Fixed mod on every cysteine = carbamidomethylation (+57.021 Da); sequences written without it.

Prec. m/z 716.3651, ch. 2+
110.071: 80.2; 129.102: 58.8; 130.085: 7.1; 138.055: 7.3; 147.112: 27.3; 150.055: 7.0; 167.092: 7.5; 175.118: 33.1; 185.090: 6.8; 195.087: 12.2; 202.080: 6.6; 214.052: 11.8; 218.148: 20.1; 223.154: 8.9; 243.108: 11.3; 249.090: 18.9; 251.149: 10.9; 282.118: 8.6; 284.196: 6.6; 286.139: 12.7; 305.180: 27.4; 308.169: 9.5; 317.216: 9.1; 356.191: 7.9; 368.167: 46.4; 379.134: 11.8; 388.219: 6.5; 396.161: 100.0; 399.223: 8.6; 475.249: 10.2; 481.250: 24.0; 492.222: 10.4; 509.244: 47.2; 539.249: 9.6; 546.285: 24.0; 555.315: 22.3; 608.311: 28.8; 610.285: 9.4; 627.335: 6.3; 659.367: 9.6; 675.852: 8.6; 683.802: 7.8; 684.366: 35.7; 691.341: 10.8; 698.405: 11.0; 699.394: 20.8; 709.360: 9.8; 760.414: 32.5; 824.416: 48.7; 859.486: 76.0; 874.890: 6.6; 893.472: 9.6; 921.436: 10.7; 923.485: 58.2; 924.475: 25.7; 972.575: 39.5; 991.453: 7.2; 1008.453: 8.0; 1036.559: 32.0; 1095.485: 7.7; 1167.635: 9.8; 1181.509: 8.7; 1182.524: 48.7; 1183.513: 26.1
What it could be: {"NSGHIVTIASM(ox)SAK": "99%"}
Calculated monoisotopic mass: 1430.7188 Da
Error: -2.2 ppm
Intensity explained: 69%
Precursor neutral mass: 1430.716 Da
Ions assigned:
ion	m/z
y1	147.112
y2	218.148
y3	305.180
y5	539.249
y6	610.285
y8	824.416
y9	923.485
y10	1036.559
b2	202.080
b4	396.161
b5	509.244
b6	608.311
b7	709.360
b9	893.472
y1-H2O	129.102
y1-NH3	130.085
y4-CH4SO	388.219
y5-CH4SO	475.249
y6-CH4SO	546.285
y7-CH4SO	659.367
y8-CH4SO	760.414
y9-CH4SO	859.486
b4-NH3	379.134
b5-NH3	492.222
b7-H2O	691.341
a4	368.167
a5	481.250
p-CH4SO^2	684.366
internal GH-CO	167.092
internal GH	195.087
internal HI-CO	223.154
internal HI	251.149
internal SGH	282.118
internal GHI	308.169
immonium H	110.071

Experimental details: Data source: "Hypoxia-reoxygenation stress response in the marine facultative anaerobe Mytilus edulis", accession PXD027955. In terms of species, the sample is from Mytilus edulis. Experimental condition: material: digestive gland mitochondria; extract: phosphoprotein enrichment; treatment: normoxic control. The protease here was trypsin. MS/MS acquired on Q Exactive.